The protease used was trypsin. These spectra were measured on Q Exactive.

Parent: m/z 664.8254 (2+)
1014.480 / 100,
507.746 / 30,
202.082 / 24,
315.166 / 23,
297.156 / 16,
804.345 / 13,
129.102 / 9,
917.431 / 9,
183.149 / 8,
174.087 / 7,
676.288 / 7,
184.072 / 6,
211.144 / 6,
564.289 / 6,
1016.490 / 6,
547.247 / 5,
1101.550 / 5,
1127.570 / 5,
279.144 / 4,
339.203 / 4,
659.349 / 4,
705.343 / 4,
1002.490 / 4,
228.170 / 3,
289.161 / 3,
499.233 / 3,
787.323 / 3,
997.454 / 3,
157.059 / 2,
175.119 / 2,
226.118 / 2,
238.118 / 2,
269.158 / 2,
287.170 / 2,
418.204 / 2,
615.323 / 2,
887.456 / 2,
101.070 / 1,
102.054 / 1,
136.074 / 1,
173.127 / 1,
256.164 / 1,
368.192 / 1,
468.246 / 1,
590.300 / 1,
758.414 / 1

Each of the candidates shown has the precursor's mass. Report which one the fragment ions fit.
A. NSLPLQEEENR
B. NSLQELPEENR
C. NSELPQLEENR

Best fit: A
Match counts for b and y ions: 13 for A, 10 for B and 7 for C.

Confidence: 0.99
Peak labels: 175.119 y1 | 289.161 y2 | 418.204 y3 | 547.247 y4 | 676.288 y5 | 804.345 y6 | 917.431 y7 | 1014.480 y8 | 507.746 y8++ | 1127.570 y9 | 564.289 y9++ | 202.082 b2 | 315.166 b3 | 787.323 y6-NH3 | 997.454 y8-NH3 | 499.233 y8-NH3++ | 184.072 b2-H2O | 297.156 b3-H2O | 174.087 a2 | 287.170 a3 | 183.149 internal LP-CO | 211.144 internal LP | 339.203 internal PLQ | 468.246 internal PLQE | 101.070 Q immonium | 102.054 E immonium